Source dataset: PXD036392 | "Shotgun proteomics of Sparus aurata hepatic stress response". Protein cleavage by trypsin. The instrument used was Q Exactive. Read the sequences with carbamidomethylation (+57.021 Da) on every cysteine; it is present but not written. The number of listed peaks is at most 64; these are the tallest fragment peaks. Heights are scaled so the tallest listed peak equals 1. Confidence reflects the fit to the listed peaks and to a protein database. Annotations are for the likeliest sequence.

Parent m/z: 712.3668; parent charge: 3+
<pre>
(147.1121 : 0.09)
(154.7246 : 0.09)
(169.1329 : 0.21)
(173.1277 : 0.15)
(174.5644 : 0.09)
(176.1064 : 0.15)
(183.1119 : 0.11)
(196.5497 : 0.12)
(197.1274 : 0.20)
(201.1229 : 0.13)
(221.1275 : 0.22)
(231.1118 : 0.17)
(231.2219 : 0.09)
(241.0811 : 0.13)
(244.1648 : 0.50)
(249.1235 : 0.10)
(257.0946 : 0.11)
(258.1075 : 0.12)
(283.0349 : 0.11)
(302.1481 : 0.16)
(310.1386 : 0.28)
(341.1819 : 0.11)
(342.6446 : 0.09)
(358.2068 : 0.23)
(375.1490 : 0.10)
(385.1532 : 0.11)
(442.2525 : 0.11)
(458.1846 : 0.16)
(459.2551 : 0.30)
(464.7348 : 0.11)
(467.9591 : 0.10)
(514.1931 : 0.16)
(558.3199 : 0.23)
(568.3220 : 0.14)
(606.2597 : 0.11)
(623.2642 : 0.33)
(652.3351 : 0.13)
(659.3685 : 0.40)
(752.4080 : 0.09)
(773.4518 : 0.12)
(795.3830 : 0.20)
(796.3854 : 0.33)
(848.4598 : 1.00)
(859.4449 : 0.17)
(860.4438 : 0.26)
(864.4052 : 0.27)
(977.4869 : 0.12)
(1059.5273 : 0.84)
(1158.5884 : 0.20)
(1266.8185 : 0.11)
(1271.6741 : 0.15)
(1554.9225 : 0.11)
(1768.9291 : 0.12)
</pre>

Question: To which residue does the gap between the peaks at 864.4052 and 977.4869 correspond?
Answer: The gap comes to 113.0817. The residue that fits is leucine or isoleucine (L/I), residue mass 113.0841.

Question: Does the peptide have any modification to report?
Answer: No, none to report.

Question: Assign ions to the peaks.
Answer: 147.1121 is y1 +K; 244.1648 is y2 +P; 358.2068 is y3 +N; 459.2551 is y4 +T; 558.3199 is y5 +V; 659.3685 is y6 +T; 1059.5273 is y10; 1158.5884 is y11 +V; 1271.6741 is y12 +I; 249.1235 is b2 +FT; 623.2642 is b6; 864.4052 is b8 +IQ; 977.4869 is b9 +I; 341.1819 is y3-NH3; 231.1118 is b2-H2O; 302.1481 is b3-H2O; 221.1275 is a2; 173.1277 is internal TV-CO; 183.1119 is internal TV-H2O; 201.1229 is internal TV; 375.1490 is internal ASTD

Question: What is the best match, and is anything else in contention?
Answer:
#1 FTASTDIQIVGDDLTVTNPK (prob. 99%)

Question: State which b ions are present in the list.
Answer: b2, b6, b8 and b9.

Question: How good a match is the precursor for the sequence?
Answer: Using the theoretical m/z of 712.3671, one obtains an error of -0.4 ppm.

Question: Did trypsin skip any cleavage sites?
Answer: There are none.